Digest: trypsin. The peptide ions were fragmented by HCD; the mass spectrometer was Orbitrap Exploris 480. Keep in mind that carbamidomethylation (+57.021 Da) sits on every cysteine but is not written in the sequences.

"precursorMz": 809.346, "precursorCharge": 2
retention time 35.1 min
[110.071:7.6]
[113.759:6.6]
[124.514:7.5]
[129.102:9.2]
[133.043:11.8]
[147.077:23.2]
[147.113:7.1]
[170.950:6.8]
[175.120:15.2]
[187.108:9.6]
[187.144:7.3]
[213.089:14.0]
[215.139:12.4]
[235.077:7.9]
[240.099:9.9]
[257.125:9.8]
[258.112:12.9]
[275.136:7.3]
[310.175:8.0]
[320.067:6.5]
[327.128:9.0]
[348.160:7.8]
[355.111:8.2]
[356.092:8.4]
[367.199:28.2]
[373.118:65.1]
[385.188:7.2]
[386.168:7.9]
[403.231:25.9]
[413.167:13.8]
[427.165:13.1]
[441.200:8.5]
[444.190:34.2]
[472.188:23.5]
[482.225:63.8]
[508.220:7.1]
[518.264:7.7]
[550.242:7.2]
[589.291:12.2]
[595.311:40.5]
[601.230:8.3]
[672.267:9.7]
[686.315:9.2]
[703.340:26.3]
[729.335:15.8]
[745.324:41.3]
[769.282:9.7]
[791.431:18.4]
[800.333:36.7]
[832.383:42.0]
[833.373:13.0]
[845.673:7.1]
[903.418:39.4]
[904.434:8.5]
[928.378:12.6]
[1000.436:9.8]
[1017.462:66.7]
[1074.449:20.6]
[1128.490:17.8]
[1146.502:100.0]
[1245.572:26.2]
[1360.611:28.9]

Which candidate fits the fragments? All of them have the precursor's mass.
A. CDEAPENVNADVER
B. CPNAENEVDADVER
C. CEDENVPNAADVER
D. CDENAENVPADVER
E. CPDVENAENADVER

E, that is, CPDVENAENADVER. Matched b and y fragment ions: 6 for A, 6 for B, 5 for C, 5 for D and 15 for E.

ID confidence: almost certain, 99%
Labelled peaks: y10 at 1146.502, y9 at 1017.462, b3 at 373.118, y7 at 832.383, y8 at 903.418, parent-H2O 2+ at 800.333, a4 at 444.190, y12 at 1360.611, y6 at 703.340, y11 at 1245.572, y3 at 403.231, b4 at 472.188, y10-H2O at 1128.490, y13 2+ at 729.335, y1 at 175.120, internal PD at 213.089, y5 at 589.291, a1 at 133.043, y9-NH3 at 1000.436, b7-NH3 at 769.282, y6-NH3 at 686.315, internal PDVE at 441.200, b5 at 601.230, b3-H2O at 355.111, internal AENA at 386.168, y4 at 518.264